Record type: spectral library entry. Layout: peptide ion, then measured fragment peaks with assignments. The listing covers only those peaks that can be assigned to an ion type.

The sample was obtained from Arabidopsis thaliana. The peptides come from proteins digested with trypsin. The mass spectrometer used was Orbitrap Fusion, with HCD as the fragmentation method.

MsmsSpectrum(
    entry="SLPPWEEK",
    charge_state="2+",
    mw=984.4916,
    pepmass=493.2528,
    ions={84.0443: (2, "Imm-E-H2O"), 84.0806: (6, "Imm-K-NH3"), 86.0962: (11, "Imm-L/I"), 102.0548: (3, "Imm-E"), 129.1021: (6, "y1-H2O"), 130.0861: (5, "y1-NH3"), 147.1127: (8, "y1"), 159.0914: (3, "Imm-W"), 167.1180: (1, "int. PP-CO"), 173.1284: (92, "a2"), 195.1127: (2, "int. PP"), 201.1234: (14, "b2"), 256.1444: (3, "int. PW-CO"), 258.1449: (6, "y2-H2O"), 276.1556: (7, "y2"), 284.1393: (6, "int. PW"), 316.1274: (1, "int. WE"), 344.6685: (18, "y5²⁺"), 381.1916: (4, "int. PPW"), 387.1880: (5, "y3-H2O"), 393.1953: (100, "y6²⁺"), 405.1978: (5, "y3"), 413.1819: (7, "int. PWE"), 445.1709: (1, "int. WEE"), 510.2344: (15, "int. PPWE"), 542.2241: (6, "int. PWEE"), 591.2770: (10, "y4"), 639.2764: (12, "int. PPWEE"), 670.3184: (2, "y5-H2O"), 688.3289: (50, "y5"), 767.3710: (5, "y6-H2O"), 785.3809: (70, "y6")}
)
Confidence in the match: 0.99

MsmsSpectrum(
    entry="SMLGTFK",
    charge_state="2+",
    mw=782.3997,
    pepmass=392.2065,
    ions={84.0804: (12, "Imm-K-NH3"), 86.0961: (29, "Imm-L/I"), 104.0523: (13, "Imm-M"), 120.0805: (32, "Imm-F"), 129.1020: (24, "y1-H2O"), 130.0859: (16, "y1-NH3"), 147.1126: (37, "y1"), 171.1128: (6, "int. LG"), 191.0848: (100, "a2"), 219.0799: (22, "b2"), 254.1503: (17, "int. LGT-H2O"), 272.1609: (18, "int. LGT"), 276.1714: (8, "y2-H2O"), 294.1818: (44, "y2"), 395.2303: (13, "y3"), 434.2393: (14, "y4-H2O"), 452.2514: (43, "y4"), 547.3242: (11, "y5-H2O"), 565.3360: (56, "y5"), 696.3731: (6, "y6")}
)
Confidence in the match: 0.99

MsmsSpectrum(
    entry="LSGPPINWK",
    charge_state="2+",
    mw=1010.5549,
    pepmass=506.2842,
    ions={84.0805: (2, "Imm-K-NH3"), 86.0958: (100, "Imm-L/I"), 127.0860: (27, "int. GP-CO"), 129.1016: (4, "y1-H2O"), 130.0857: (2, "y1-NH3"), 147.1119: (5, "y1"), 155.0808: (19, "int. GP"), 159.0910: (3, "Imm-W"), 173.1277: (34, "a2"), 183.1120: (7, "b2-H2O"), 201.1227: (26, "b2"), 240.1336: (12, "b3-H2O"), 242.1127: (3, "int. SGP"), 252.1331: (5, "int. GPP"), 273.1335: (2, "int. NW-CO"), 301.1283: (3, "int. NW"), 308.1963: (5, "int. PPI"), 325.1865: (6, "int. PIN"), 329.1888: (4, "y5²⁺"), 333.1914: (9, "y2"), 365.2190: (2, "int. GPPI"), 377.7153: (45, "y6²⁺"), 406.2263: (2, "y7²⁺"), 422.2399: (5, "int. PPIN"), 430.2065: (4, "y3-NH3"), 447.2342: (23, "y3"), 452.2497: (2, "b5"), 511.2675: (3, "int. PINW"), 560.3178: (7, "y4"), 608.3149: (2, "int. PPINW"), 640.3432: (3, "y5-NH3"), 657.3704: (75, "y5"), 737.3945: (3, "y6-NH3"), 754.4218: (35, "y6"), 794.4164: (5, "y7-NH3"), 811.4438: (46, "y7"), 880.4611: (3, "y8-H2O"), 898.4750: (45, "y8")}
)
Confidence in the match: 0.99

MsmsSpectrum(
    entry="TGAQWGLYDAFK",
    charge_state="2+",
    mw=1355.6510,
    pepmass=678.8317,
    ions={101.0706: (20, "Imm-Q"), 120.0806: (11, "Imm-F"), 131.0811: (8, "a2"), 136.0757: (9, "Imm-Y"), 147.1126: (16, "y1"), 159.0762: (52, "b2"), 159.0907: (8, "Imm-W"), 171.1131: (9, "int. GL"), 200.1028: (13, "int. AQ"), 230.1140: (32, "b3"), 257.1236: (9, "int. GAQ"), 294.1812: (17, "y2"), 350.1341: (8, "int. YDA"), 358.1721: (28, "b4"), 365.2197: (22, "y3"), 480.2459: (22, "y4"), 555.2756: (23, "y9-H2O²⁺"), 643.3099: (33, "y5"), 756.3979: (13, "y6"), 813.4147: (100, "y7"), 999.4933: (92, "y8"), 1109.5415: (8, "y9-H2O"), 1110.5360: (17, "y9-NH3"), 1127.5609: (9, "y9")}
)
Confidence in the match: 0.99